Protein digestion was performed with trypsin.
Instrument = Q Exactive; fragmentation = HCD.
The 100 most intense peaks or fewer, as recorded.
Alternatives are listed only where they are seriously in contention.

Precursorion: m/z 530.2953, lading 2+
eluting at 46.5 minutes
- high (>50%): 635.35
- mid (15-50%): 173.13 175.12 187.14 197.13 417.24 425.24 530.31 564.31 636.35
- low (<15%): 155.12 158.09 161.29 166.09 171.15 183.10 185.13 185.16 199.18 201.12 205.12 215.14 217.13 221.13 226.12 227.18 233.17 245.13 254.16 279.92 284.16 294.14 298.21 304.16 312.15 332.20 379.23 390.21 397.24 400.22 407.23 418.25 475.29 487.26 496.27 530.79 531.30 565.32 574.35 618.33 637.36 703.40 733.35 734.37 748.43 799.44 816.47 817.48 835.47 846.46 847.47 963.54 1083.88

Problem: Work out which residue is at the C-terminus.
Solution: R, that is, arginine.

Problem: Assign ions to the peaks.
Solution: 175.12 y1, 304.16 y2, 417.24 y3, 564.31 y4, 635.35 y5, 748.43 y6, 835.47 y7, 312.15 b3, 425.24 b4, 496.27 b5, 158.09 y1-NH3, 400.22 y3-NH3, 618.33 y5-NH3, 294.14 b3-H2O, 407.23 b4-H2O, 197.13 a2, 284.16 a3, 397.24 a4, 173.13 internal-IS-CO, 185.13 internal-IA, 201.12 internal-IS, 332.20 internal-IAF, 418.25 y3 M+1, 565.32 y4 M+1, 636.35 y5 M+1, 637.36 y5 M+2

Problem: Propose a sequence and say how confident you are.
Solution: (pyro)-QISIAFLER 99%

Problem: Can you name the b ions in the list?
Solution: b3, b4 and b5.

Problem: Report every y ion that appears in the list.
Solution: y1, y2, y3, y4, y5, y6 and y7.